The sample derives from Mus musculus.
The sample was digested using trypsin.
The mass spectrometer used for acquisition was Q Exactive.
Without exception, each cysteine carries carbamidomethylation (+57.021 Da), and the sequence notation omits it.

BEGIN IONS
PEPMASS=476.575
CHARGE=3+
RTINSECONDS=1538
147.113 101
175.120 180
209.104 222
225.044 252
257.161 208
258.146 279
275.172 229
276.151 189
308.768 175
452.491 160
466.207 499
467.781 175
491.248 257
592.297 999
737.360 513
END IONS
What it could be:
1) AHEGALTGVTTDQK - near certain
Modifications: none
Molecular formula: C59H98N18O23
Calculated mass: 1426.7052 Da
Bond coverage: 7 of 13
Protein: Titin (Ttn, A2ASS6)
Position in protein: 1829-1842
Precursor neutral mass: 1426.703 Da
Specificity: one end was not made by the enzyme
Fragment ions: 147.113 y1, 275.172 y2, 491.248 y4, 592.297 y5, 209.104 b2, 466.207 b5, 737.360 b8, 257.161 y2-18, 258.146 y2-17